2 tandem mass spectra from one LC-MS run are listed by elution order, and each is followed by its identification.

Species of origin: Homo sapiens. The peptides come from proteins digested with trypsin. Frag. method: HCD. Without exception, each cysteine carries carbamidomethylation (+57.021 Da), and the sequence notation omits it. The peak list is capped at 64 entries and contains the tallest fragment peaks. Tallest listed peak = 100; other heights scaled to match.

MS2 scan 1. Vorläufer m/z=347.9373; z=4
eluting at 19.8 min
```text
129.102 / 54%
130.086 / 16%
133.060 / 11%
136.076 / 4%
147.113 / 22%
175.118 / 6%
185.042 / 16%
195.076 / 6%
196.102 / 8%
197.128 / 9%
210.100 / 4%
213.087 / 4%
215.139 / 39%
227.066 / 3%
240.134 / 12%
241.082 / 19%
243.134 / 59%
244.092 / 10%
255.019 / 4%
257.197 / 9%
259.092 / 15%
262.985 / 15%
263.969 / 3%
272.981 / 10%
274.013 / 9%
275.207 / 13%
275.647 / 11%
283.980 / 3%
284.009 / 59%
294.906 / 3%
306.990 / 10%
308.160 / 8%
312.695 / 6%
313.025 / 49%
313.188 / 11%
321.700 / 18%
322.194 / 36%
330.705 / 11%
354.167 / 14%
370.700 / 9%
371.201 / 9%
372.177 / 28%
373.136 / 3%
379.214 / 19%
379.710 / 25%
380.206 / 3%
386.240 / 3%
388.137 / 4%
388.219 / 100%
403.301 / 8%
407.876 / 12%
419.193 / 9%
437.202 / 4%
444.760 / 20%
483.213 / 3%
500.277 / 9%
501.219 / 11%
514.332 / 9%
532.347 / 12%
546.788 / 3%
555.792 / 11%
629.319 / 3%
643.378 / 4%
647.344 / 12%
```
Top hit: LEEELDQEKKK
Confidence: 99%
Fragment matches:
129.10 y1-H2O
130.09 y1-NH3
147.11 y1
215.14 a2
241.08 EE-H2O internal
243.13 b2
244.09 DQ internal
257.20 y2-H2O
259.09 EE internal
275.21 y2
321.70 y5-H2O²⁺
322.19 y5-NH3²⁺
330.71 y5²⁺
354.17 b3-H2O
372.18 b3
373.14 DQE internal
379.21 y6-H2O²⁺
379.71 y6-NH3²⁺
386.24 EKK internal
388.14 EEE internal
388.22 y6²⁺
403.30 y3
444.76 y7²⁺
483.21 b4-H2O
500.28 y8-H2O²⁺
501.22 b4
514.33 y4-H2O
532.35 y4
629.32 y10-H2O²⁺
643.38 y5-NH3

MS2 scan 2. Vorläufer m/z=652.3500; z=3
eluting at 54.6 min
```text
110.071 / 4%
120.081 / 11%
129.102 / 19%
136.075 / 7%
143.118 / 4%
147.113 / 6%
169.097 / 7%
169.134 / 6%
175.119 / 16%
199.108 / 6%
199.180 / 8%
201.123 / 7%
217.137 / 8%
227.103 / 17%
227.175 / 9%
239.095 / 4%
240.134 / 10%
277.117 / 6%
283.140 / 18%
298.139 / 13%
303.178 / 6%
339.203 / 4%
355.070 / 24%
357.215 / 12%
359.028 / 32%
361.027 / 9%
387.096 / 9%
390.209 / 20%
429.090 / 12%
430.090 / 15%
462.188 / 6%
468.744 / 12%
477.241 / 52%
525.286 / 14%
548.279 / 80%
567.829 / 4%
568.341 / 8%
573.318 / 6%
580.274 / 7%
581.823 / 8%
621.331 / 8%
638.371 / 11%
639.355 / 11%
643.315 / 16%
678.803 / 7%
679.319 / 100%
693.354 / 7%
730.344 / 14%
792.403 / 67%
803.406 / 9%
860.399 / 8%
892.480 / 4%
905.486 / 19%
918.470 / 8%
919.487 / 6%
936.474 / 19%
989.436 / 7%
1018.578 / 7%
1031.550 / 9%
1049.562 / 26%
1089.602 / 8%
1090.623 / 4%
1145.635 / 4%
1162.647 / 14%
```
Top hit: EKVPANPEALLLMASSQR via the M+1 peak
Confidence: 90%
Fragment matches:
169.10 PA internal
175.12 y1
199.11 PE-CO internal
199.18 LL-CO internal
227.10 PE internal
227.18 LL internal
240.13 b2-H2O
283.14 PAN internal
298.14 PEA internal
303.18 y2
339.20 b3-H2O
357.22 b3
390.21 y3
468.74 b9²⁺
477.24 y4
525.29 b10²⁺
548.28 y5
573.32 b11-NH3²⁺
580.27 PANPEA internal
581.82 b11²⁺
621.33 b6-H2O
638.37 b12²⁺
679.32 y6
792.40 y7
905.49 y8
918.47 b9-H2O
936.47 b9
1018.58 y9
1031.55 b10-H2O
1049.56 b10
1089.60 y10
1162.65 b11